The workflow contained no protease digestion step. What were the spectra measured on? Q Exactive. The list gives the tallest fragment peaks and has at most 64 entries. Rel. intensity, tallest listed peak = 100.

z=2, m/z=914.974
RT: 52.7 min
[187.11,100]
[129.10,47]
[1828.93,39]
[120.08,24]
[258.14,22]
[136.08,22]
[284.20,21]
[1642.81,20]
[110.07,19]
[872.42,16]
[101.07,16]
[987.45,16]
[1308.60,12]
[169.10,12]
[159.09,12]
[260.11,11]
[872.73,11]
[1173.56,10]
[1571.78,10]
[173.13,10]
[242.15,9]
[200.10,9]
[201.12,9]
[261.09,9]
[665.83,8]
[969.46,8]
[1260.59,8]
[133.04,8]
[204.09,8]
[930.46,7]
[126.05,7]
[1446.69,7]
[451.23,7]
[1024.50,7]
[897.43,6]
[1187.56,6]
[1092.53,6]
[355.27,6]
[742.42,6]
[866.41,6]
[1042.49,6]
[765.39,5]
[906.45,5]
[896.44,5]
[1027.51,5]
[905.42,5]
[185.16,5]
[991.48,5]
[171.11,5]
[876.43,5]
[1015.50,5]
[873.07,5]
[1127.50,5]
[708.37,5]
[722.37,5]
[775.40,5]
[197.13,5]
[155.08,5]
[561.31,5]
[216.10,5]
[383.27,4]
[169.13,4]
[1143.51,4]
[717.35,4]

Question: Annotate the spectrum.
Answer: 101.07 is imm Q, 133.04 is imm C(cam), 159.09 is imm W, 169.10 is y2-H2O, 171.11 is b2, 187.11 is y2, 258.14 is y3, 284.20 is b3, 355.27 is a4, 383.27 is b4, 665.83 is b12++, 722.37 is b13++, 906.45 is precursor-NH3++, 1015.50 is y9, 1173.56 is y11, 1446.69 is y13, 1571.78 is b14, 1642.81 is b15, 1828.93 is precursor

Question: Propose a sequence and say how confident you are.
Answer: {"IGIVSWGTKNC(+57.02)NIQAPA": "99%"}

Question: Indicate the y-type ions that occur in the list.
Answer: y2, y3, y9, y11 and y13.